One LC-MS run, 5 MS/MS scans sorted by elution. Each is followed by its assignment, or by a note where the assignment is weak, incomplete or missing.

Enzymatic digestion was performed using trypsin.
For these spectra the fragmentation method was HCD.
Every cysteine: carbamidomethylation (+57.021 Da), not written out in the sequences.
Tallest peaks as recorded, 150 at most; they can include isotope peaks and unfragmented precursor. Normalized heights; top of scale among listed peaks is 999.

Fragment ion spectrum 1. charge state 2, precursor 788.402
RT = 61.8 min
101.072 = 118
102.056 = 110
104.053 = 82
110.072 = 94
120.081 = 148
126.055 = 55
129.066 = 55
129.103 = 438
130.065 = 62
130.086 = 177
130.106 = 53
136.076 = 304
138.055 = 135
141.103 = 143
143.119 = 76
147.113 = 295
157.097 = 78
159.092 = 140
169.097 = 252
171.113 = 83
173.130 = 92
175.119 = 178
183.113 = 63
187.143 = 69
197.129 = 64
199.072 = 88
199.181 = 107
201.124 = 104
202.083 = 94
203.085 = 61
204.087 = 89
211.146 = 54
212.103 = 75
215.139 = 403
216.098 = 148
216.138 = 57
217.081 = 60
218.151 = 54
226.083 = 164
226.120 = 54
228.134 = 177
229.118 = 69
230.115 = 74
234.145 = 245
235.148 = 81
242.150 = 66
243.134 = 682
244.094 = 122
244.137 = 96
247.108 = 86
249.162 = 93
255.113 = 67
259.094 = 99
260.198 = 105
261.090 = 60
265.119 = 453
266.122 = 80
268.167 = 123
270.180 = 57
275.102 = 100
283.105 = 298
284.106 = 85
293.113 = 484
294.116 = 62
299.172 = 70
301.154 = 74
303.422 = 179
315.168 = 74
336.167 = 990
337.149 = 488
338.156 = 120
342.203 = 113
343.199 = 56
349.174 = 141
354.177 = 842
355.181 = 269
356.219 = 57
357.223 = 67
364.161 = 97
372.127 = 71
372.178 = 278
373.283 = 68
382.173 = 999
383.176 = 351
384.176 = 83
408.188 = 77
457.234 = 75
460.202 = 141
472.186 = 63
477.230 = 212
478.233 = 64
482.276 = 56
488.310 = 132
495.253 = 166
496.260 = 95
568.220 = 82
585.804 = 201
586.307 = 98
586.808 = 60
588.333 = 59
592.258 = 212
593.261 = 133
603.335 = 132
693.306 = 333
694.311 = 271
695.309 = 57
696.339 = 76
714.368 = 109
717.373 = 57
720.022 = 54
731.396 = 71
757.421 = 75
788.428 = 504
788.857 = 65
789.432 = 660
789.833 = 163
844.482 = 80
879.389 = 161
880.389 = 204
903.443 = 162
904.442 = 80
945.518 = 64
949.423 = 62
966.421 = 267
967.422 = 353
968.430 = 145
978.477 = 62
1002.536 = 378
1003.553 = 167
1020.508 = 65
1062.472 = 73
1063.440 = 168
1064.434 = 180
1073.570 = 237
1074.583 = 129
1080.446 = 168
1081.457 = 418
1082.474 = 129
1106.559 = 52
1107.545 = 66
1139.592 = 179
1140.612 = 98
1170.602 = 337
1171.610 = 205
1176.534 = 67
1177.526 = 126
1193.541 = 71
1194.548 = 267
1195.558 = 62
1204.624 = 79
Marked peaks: {"147.11": "y1", "260.20": "y2", "373.28": "y3", "488.31": "y4", "603.34": "y5", "731.40": "y6", "844.48": "y7", "945.52": "y8", "1002.54": "y9", "1204.62": "y11", "243.13": "b2", "372.18": "b3", "129.10": "y1-H2O", "130.09": "y1-NH3", "714.37": "y6-NH3", "215.14": "a2", "101.07": "immonium Q", "102.06": "immonium E", "104.05": "immonium M", "130.11": "y1-H2O isotope", "244.14": "b2 isotope"}
Interpretation: LEEMAGTIQN[Deamidated]DILK
Reliability: firm
Formula: C67H114N16O25S

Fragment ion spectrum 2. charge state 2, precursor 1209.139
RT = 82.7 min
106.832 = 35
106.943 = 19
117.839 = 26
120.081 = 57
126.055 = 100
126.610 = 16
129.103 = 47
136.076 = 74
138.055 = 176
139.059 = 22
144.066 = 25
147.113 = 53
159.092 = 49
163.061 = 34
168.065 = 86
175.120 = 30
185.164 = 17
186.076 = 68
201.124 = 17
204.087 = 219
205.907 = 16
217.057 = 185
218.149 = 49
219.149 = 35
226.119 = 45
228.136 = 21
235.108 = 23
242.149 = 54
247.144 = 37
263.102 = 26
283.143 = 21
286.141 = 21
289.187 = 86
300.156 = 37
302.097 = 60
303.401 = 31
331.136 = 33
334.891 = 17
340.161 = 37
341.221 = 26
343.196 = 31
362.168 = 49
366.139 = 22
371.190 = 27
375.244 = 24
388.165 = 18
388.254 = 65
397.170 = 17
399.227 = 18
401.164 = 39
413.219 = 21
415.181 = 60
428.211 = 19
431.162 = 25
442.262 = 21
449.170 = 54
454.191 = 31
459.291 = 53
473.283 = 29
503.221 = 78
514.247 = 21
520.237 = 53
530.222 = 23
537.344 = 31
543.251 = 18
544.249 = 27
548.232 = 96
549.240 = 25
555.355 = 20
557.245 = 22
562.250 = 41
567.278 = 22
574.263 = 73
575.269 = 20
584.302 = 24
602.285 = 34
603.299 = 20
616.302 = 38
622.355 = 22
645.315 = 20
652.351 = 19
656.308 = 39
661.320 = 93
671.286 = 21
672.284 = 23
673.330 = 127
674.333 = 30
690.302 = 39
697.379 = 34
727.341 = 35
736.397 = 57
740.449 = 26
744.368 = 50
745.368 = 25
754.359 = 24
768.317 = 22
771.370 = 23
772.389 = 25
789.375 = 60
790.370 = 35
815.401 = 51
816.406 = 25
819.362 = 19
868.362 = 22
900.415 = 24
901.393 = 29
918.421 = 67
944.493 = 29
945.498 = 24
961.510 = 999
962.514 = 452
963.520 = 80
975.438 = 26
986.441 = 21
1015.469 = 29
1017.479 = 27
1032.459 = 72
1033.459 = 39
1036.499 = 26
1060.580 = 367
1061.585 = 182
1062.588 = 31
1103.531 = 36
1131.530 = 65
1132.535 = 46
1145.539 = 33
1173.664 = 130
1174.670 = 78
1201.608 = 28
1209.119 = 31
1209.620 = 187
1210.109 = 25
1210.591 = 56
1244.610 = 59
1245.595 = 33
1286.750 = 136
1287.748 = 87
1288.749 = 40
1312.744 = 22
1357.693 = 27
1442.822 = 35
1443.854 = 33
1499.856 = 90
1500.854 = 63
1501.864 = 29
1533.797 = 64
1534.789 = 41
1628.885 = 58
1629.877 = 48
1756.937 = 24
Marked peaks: no ion series assigned
Interpretation: unidentified

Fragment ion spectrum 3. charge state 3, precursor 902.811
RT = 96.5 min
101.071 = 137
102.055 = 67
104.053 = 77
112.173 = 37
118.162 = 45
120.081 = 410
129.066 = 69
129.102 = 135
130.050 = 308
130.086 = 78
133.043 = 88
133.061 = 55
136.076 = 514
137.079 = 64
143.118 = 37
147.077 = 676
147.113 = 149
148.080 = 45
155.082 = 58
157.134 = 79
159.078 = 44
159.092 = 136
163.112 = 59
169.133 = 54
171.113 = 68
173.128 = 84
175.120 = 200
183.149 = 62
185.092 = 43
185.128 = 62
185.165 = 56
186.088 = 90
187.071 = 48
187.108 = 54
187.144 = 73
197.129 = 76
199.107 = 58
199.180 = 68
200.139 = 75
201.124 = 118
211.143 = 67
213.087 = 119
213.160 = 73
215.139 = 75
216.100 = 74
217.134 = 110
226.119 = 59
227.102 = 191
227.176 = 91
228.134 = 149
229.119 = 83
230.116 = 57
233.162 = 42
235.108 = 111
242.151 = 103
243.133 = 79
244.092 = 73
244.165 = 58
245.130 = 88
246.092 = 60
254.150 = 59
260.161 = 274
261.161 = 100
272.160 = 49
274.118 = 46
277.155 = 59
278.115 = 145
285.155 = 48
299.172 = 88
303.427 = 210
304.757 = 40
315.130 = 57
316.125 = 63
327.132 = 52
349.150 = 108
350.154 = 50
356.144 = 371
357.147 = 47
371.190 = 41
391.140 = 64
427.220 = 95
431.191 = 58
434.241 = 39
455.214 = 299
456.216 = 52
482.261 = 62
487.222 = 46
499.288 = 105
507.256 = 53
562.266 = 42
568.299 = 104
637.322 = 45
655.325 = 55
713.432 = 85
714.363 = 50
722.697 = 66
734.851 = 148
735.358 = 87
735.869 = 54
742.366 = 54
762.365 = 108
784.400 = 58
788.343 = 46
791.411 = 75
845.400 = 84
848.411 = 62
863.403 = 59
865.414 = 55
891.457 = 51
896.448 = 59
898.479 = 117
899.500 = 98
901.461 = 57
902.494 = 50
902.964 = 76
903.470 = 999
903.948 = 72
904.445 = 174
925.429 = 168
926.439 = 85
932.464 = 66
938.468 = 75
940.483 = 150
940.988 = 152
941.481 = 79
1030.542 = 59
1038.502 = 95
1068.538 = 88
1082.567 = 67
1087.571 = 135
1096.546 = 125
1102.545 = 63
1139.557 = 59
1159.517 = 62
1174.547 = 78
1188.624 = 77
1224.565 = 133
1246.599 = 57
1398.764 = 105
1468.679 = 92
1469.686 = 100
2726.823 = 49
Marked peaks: {"147.08": "y1", "260.16": "y2", "714.36": "y6", "898.48": "y8", "216.10": "b2", "487.22": "b4", "784.40": "b7", "1068.54": "b10", "734.85": "b15++", "791.41": "b16++", "940.48": "b19++", "129.07": "y1-H2O", "130.05": "y1-NH3", "242.15": "y2-H2O", "243.13": "y2-NH3", "235.11": "b4-H2O++", "896.45": "b18-NH3++", "101.07": "immonium Q", "102.06": "immonium E", "148.08": "y1 isotope", "735.36": "b15++ isotope", "940.99": "b19++ isotope"}
Interpretation: TNDRPSIGNLAGANSLLNALPEEVIQ
Reliability: good
Formula: C115H192N34O41

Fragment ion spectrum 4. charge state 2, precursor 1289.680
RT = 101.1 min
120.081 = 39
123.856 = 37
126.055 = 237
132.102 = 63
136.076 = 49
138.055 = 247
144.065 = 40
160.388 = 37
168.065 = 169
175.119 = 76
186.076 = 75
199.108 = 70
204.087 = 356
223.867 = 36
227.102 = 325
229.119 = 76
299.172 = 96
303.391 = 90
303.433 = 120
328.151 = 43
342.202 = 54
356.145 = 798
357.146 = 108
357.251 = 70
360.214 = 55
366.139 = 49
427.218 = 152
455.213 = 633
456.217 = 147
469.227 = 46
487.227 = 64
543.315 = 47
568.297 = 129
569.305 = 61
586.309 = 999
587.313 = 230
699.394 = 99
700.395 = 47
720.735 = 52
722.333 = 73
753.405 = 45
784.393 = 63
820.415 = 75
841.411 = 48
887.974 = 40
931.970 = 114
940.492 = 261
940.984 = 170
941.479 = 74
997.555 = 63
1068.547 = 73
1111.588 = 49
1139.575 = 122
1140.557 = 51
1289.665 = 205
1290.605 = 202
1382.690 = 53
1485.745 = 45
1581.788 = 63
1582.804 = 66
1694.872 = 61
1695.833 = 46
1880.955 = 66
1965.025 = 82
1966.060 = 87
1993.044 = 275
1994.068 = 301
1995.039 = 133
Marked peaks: {"132.10": "y1", "360.21": "y3", "586.31": "y5", "699.39": "y6", "997.56": "y9", "1995.04": "y20", "487.23": "b4", "784.39": "b7", "841.41": "b8", "1068.55": "b10", "1139.58": "b11", "1581.79": "b16", "1694.87": "b17", "940.49": "b19++", "1993.04": "b20", "342.20": "y3-H2O", "568.30": "y5-H2O", "931.97": "b19-NH3++", "1111.59": "a11", "299.17": "internal-NLA", "356.15": "internal-PEE", "455.21": "internal-PEEV", "456.22": "internal-DRPS", "469.23": "internal-LPEE", "357.15": "internal-PEE isotope", "569.31": "y5-H2O isotope", "587.31": "y5 isotope", "700.40": "y6 isotope", "1582.80": "b16 isotope"}
Interpretation: TNDRPSIGNLAGANSLLNALPEEVI
Reliability: firm
Formula: C110H184N32O39

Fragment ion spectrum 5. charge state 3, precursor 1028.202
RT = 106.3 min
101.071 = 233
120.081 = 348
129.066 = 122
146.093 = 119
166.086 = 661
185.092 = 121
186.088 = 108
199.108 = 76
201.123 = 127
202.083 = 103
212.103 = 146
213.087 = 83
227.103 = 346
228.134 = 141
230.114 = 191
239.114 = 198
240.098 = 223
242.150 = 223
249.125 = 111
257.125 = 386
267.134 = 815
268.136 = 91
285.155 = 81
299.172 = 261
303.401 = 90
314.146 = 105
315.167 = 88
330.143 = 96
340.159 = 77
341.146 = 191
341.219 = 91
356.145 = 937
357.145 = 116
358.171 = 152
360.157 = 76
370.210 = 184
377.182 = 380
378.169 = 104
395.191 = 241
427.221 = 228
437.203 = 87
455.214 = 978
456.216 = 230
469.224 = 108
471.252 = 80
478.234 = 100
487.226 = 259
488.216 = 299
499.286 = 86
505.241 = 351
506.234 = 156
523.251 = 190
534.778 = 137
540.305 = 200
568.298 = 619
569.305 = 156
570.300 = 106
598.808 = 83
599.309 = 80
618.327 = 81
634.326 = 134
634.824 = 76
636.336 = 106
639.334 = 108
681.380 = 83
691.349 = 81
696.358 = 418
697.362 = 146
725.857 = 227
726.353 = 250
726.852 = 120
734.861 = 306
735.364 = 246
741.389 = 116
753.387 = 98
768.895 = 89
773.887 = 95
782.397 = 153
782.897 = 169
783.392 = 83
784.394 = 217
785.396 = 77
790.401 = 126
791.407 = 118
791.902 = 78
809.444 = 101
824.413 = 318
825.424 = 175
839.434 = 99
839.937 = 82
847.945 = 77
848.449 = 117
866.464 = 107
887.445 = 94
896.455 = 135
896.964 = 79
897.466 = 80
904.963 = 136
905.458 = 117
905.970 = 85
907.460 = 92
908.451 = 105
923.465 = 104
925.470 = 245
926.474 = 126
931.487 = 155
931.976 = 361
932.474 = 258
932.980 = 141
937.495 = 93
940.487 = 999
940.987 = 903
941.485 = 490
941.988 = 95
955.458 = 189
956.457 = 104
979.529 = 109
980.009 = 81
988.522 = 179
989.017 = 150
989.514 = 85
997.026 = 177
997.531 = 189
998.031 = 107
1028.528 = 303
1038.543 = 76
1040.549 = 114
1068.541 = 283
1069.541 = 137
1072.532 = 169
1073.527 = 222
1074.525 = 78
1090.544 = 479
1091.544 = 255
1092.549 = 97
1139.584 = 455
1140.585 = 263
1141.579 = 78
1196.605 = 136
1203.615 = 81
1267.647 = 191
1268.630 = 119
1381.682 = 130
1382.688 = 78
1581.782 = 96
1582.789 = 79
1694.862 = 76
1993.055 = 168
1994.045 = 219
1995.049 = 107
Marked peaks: {"166.09": "y1", "267.13": "y2", "395.19": "y3", "523.25": "y4", "636.34": "y5", "1090.54": "y9", "1203.62": "y10", "487.23": "b4", "784.39": "b7", "955.46": "b9", "478.23": "b9++", "1068.54": "b10", "534.78": "b10++", "1139.58": "b11", "570.30": "b11++", "1196.61": "b12", "598.81": "b12++", "1267.65": "b13", "634.33": "b13++", "1381.68": "b14", "691.35": "b14++", "734.86": "b15++", "1581.78": "b16", "1694.86": "b17", "847.95": "b17++", "904.96": "b18++", "940.49": "b19++", "1993.06": "b20", "997.03": "b20++", "249.13": "y2-H2O", "377.18": "y3-H2O", "378.17": "y3-NH3", "505.24": "y4-H2O", "618.33": "y5-H2O", "1072.53": "y9-H2O", "1073.53": "y9-NH3", "725.86": "b15-H2O++", "726.35": "b15-NH3++", "782.40": "b16-H2O++", "782.90": "b16-NH3++", "839.43": "b17-NH3++", "896.46": "b18-NH3++", "931.49": "b19-H2O++", "931.98": "b19-NH3++", "988.52": "b20-NH3++", "1040.55": "a10", "129.07": "internal-AG", "185.09": "internal-PS", "186.09": "internal-AN", "199.11": "internal-PE-CO", "201.12": "internal-SI", "202.08": "internal-NS", "212.10": "internal-QT-H2O", "227.10": "internal-PE", "228.13": "internal-NL", "230.11": "internal-QT", "242.15": "internal-IQ", "257.13": "internal-QQ", "285.16": "internal-IGN", "299.17": "internal-NLA", "314.15": "internal-AGAN", "315.17": "internal-NSL", "330.14": "internal-GANS", "340.16": "internal-QQT-H2O", "341.22": "internal-LLN", "356.15": "internal-PEE", "358.17": "internal-QQT", "370.21": "internal-IQQ", "455.21": "internal-PEEV", "568.30": "internal-PEEVI", "696.36": "internal-PEEVIQ", "101.07": "immonium Q", "120.08": "immonium F", "268.14": "y2 isotope", "456.22": "internal-PEEV isotope", "569.31": "internal-PEEVI isotope", "599.31": "b12++ isotope", "634.82": "b13++ isotope", "697.36": "internal-PEEVIQ isotope", "726.85": "b15-NH3++ isotope", "735.36": "b15++ isotope", "783.39": "b16-NH3++ isotope", "785.40": "b7 isotope", "839.94": "b17-NH3++ isotope", "848.45": "b17++ isotope", "896.96": "b18-NH3++ isotope", "897.47": "b18-NH3++ 2nd isotope", "905.46": "b18++ isotope", "932.47": "b19-NH3++ isotope", "932.98": "b19-NH3++ 2nd isotope", "940.99": "b19++ isotope", "941.49": "b19++ 2nd isotope", "941.99": "b19++ 3rd isotope", "956.46": "b9 isotope", "989.02": "b20-NH3++ isotope", "989.51": "b20-NH3++ 2nd isotope", "997.53": "b20++ isotope", "998.03": "b20++ 2nd isotope", "1069.54": "b10 isotope", "1074.53": "y9-NH3 isotope", "1091.54": "y9 isotope", "1092.55": "y9 2nd isotope", "1140.59": "b11 isotope", "1141.58": "b11 2nd isotope", "1382.69": "b14 isotope", "1582.79": "b16 isotope", "1994.05": "b20 isotope", "1995.05": "b20 2nd isotope"}
Interpretation: TNDRPSIGNLAGANSLLNALPEEVIQQTF
Reliability: firm
Formula: C133H216N38O46